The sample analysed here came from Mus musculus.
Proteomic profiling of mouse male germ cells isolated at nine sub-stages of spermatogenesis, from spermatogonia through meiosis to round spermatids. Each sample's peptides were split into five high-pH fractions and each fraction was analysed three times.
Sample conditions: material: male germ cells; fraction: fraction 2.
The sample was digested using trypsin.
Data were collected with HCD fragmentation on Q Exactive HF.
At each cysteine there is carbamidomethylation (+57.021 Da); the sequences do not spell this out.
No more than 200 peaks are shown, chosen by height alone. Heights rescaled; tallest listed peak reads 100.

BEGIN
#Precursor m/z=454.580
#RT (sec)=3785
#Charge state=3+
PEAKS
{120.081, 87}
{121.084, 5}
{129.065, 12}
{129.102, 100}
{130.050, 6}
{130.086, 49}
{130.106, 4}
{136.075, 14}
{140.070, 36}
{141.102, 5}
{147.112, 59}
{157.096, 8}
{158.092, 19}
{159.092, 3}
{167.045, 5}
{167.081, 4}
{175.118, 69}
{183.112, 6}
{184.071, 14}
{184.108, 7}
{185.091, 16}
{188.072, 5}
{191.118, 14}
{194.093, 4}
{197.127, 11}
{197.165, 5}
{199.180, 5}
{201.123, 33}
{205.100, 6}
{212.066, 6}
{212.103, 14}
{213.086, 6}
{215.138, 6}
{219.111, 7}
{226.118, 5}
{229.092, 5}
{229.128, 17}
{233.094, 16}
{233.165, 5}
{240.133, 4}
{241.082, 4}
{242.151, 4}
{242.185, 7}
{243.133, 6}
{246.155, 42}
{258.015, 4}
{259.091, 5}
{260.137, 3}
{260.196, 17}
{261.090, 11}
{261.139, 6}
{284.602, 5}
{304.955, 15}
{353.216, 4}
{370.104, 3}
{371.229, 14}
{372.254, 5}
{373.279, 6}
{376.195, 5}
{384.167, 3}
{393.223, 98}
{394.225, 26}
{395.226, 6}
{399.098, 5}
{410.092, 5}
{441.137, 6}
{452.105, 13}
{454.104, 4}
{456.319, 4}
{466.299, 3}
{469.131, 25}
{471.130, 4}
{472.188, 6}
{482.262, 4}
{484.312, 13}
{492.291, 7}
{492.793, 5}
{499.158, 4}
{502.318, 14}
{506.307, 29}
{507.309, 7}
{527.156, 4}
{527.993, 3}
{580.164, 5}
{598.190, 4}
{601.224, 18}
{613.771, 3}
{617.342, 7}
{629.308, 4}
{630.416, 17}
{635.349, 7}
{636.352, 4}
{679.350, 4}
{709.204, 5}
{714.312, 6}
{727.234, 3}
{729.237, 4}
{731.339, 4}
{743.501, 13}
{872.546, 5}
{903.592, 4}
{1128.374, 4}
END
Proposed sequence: QTMEELKELLK (0.99)
Modifications: none
Calculated monoisotopic mass: 1360.7272 Da
Neutral mass: 1360.718 Da
Explained peaks: 147.11 [y1], 260.20 [y2], 373.28 [y3], 502.32 [y4], 630.42 [y5], 743.50 [y6], 372.25 [y6 2+], 872.55 [y7], 617.34 [y10 2+], 129.10 [y1-H2O], 130.09 [y1-NH3], 242.19 [y2-H2O], 484.31 [y4-H2O], 492.29 [y8-H2O 2+], 212.10 [b2-H2O], 213.09 [b2-NH3], 472.19 [b4-H2O], 601.22 [b5-H2O], 714.31 [b6-H2O], 353.22 [int. ELK-H2O], 371.23 [int. ELK], 130.11 [y1-H2O iso1], 492.79 [y8-H2O 2+ iso1]